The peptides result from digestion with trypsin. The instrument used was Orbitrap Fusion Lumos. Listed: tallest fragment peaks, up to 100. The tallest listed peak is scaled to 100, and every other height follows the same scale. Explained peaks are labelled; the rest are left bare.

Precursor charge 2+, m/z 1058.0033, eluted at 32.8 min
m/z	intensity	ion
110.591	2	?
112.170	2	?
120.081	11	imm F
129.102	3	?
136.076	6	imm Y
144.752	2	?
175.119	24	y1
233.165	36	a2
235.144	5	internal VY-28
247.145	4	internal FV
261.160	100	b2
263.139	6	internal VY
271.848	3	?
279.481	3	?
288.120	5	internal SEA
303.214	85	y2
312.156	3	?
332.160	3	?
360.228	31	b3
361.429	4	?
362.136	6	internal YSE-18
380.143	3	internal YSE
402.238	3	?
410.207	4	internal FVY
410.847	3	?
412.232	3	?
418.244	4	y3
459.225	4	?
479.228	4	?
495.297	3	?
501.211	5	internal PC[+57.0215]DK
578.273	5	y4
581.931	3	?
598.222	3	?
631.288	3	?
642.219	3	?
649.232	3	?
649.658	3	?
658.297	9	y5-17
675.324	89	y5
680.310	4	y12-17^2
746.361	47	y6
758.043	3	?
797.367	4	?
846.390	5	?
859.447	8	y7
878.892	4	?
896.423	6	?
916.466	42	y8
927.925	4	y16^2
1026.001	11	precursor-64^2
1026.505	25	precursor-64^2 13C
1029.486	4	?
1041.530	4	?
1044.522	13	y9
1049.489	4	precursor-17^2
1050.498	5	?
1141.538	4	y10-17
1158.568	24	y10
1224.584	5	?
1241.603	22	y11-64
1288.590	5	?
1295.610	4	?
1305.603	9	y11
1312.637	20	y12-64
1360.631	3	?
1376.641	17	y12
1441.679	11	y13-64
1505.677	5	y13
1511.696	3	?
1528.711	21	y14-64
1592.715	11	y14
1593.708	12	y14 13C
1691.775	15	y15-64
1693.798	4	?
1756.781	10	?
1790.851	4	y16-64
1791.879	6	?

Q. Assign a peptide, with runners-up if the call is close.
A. LFVYSEAM[+15.9949]NQGLAPC[+57.0215]DKR, probability 99%

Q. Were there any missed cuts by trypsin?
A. It contains 1, located after K17.

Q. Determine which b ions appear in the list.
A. b2 and b3.